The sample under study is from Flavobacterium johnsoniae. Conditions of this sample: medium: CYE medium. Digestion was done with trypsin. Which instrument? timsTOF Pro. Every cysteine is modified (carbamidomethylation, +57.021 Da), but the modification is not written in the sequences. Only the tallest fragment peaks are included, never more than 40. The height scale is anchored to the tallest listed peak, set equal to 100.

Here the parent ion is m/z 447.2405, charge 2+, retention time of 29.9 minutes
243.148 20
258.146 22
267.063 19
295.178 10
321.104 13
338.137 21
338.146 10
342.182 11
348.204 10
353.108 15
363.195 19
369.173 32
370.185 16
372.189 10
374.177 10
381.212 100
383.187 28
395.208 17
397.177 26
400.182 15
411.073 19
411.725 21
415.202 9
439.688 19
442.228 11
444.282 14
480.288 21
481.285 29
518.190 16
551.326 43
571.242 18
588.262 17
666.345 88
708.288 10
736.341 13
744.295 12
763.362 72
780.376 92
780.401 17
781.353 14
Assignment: LNDAVSFK
Confidence: very strong
Modified residues: none
Formula: C40H64N10O13
Calculated mass: 892.4654 Da
Error: +1.1 ppm
Intensity explained: 49%
Backbone bonds with an ion: 5 of 7
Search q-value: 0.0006
Measured neutral mass: 892.466 Da
Fragment matches:
381.212 y3
780.376 y7
666.345 y6
763.362 y7-NH3
551.326 y5
397.177 b4-NH3
258.146 int. AVS
480.288 y4
400.182 int. NDAV